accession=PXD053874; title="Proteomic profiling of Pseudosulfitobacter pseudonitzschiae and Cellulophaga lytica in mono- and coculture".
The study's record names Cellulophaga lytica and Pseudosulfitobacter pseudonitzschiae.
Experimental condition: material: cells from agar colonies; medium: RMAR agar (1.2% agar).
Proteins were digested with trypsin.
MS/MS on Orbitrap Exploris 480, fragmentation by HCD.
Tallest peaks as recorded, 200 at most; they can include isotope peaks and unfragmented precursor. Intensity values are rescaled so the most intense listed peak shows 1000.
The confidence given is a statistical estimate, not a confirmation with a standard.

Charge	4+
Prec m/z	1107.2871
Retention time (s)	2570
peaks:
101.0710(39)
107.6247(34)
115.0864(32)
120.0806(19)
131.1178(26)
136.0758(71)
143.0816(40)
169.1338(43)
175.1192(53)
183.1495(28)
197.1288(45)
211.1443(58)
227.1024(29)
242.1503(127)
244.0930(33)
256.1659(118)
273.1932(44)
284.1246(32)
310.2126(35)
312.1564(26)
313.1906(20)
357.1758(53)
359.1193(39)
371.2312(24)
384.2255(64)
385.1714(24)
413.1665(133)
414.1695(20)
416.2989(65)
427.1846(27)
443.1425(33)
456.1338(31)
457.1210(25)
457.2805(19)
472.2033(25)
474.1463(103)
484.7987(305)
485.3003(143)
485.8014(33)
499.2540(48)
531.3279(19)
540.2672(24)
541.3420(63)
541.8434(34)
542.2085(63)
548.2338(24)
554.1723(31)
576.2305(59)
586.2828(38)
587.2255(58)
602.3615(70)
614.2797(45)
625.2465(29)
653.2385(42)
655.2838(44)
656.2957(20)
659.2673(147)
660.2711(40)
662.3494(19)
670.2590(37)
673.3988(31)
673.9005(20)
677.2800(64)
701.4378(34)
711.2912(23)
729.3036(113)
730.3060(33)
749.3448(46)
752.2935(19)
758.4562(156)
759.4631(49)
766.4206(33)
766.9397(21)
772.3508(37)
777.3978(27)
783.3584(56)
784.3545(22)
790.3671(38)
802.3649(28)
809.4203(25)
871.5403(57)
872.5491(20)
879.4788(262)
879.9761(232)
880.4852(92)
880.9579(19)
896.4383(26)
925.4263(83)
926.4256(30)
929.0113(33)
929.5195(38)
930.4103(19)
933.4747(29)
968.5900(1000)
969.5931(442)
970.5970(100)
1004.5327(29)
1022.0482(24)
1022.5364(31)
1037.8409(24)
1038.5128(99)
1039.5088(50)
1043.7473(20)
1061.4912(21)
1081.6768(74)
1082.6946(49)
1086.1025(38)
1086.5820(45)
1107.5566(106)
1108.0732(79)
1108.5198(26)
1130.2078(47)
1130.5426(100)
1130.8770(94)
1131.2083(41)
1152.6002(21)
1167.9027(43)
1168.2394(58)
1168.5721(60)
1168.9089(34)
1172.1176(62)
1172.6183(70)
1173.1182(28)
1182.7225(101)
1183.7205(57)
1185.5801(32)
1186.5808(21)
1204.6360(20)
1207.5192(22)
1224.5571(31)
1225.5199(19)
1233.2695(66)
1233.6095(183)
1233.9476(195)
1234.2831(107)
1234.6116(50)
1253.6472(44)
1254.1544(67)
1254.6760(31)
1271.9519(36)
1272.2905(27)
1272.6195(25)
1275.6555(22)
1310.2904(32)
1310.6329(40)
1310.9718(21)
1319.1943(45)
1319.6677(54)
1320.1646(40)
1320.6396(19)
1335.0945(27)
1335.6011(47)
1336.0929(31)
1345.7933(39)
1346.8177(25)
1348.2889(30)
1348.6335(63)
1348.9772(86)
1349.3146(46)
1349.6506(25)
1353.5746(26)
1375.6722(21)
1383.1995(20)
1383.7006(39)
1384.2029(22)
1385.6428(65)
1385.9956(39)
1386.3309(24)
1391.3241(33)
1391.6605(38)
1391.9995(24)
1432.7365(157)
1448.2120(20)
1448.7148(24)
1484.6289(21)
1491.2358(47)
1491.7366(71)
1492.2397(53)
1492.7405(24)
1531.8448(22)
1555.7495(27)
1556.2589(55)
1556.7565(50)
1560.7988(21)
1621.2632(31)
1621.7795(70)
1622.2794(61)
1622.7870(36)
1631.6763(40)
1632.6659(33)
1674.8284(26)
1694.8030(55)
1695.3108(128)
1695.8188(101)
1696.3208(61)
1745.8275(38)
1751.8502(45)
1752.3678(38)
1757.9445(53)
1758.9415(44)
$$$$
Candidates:
#1 AAIQDDDPVIFMESEQMYGDKGEVPEGEYTLPLGVADIKR [0.99]
Error: +3.6 ppm
Backbone bonds with an ion: 30 of 39
Source protein: Pyruvate dehydrogenase (Acetyl-transferring) (Celly_1956, F0RD77)
Position in protein: 160-199
Species: Cellulophaga lytica
Neutral mass: 4425.119 Da
Ions assigned: 175.1192 is y1, 416.2989 is y3, 531.3279 is y4, 602.3615 is y5, 701.4378 is y6, 758.4562 is y7, 871.5403 is y8, 968.5900 is y9, 484.7987 is y9^2, 1081.6768 is y10, 541.3420 is y10^2, 1182.7225 is y11, 1345.7933 is y12, 673.3988 is y12^2, 1531.8448 is y14, 766.4206 is y14^2, 1757.9445 is y16, 879.4788 is y16^2, 929.0113 is y17^2, 1022.0482 is y19^2, 1086.1025 is y20^2, 1172.1176 is y22^2, 1253.6472 is y23^2, 1383.1995 is y25^2, 1491.2358 is y27^2, 1555.7495 is y28^2, 1621.2632 is y29^2, 1694.8030 is y30^2, 1130.2078 is y30^3, 1167.9027 is y31^3, 1233.2695 is y33^3, 143.0816 is b2, 256.1659 is b3, 384.2255 is b4, 499.2540 is b5, 614.2797 is b6, 729.3036 is b7, 925.4263 is b9, 1038.5128 is b10, 1185.5801 is b11, 1335.0945 is b24^2, 711.2912 is b7-H2O, 115.0864 is a2, 586.2828 is a6, 169.1338 is internal PV-CO, 183.1495 is internal LP-CO, 197.1288 is internal PV, 211.1443 is internal LP, 227.1024 is internal PE, 242.1503 is internal IQ, 244.0930 is internal QD, 284.1246 is internal PEG, 310.2126 is internal PVI, 312.1564 is internal DPV, 357.1758 is internal IQD, 359.1193 is internal QDD, 413.1665 is internal PEGE, 427.1846 is internal DDPV, 443.1425 is internal DDDP, 457.2805 is internal PVIF, 472.2033 is internal IQDD, 474.1463 is internal QDDD, 576.2305 is internal PEGEY, 677.2800 is internal PEGEYT, 101.0710 is imm Q, 120.0806 is imm F, 136.0758 is imm Y, 414.1695 is internal PEGE isotope, 485.3003 is y9^2 isotope, 485.8014 is y9^2 2nd isotope, 541.8434 is y10^2 isotope, 673.9005 is y12^2 isotope, 730.3060 is b7 isotope, 759.4631 is y7 isotope, 872.5491 is y8 isotope, 879.9761 is y16^2 isotope, 880.4852 is y16^2 2nd isotope, 926.4256 is b9 isotope, 929.5195 is y17^2 isotope, 969.5931 is y9 isotope, 970.5970 is y9 2nd isotope, 1039.5088 is b10 isotope, 1130.5426 is y30^3 isotope, 1130.8770 is y30^3 2nd isotope, 1131.2083 is y30^3 3rd isotope, 1168.2394 is y31^3 isotope, 1168.5721 is y31^3 2nd isotope, 1168.9089 is y31^3 3rd isotope, 1172.6183 is y22^2 isotope, 1173.1182 is y22^2 2nd isotope, 1183.7205 is y11 isotope, 1186.5808 is b11 isotope, 1233.6095 is y33^3 isotope, 1233.9476 is y33^3 2nd isotope, 1234.2831 is y33^3 3rd isotope, 1254.1544 is y23^2 isotope, 1335.6011 is b24^2 isotope, 1336.0929 is b24^2 2nd isotope, 1383.7006 is y25^2 isotope, 1384.2029 is y25^2 2nd isotope, 1491.7366 is y27^2 isotope, 1492.2397 is y27^2 2nd isotope, 1492.7405 is y27^2 3rd isotope, 1556.2589 is y28^2 isotope, 1556.7565 is y28^2 2nd isotope, 1695.3108 is y30^2 isotope, 1695.8188 is y30^2 2nd isotope, 1696.3208 is y30^2 3rd isotope, 1758.9415 is y16 isotope